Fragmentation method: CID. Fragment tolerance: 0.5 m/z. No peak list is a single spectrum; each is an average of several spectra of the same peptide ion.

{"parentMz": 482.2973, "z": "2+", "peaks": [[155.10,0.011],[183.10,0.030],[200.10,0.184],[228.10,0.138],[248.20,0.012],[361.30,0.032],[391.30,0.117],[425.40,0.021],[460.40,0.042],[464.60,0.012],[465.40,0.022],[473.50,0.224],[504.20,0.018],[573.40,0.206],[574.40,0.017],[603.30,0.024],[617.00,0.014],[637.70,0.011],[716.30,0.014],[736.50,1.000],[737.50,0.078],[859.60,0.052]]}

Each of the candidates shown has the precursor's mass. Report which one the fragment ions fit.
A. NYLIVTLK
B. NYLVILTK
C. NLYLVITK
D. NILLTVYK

Chosen: C (NLYLVITK). Counting the matched b and y ions gives 7 for A, 7 for B, 11 for C and 3 for D.

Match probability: 0.99
Marked peaks:
248.20 y2
361.30 y3
460.40 y4
573.40 y5
736.50 y6
425.40 y7++
228.10 b2
391.30 b3
603.30 b5
200.10 a2
473.50 precursor-H2O++
574.40 y5 iso1
737.50 y6 iso1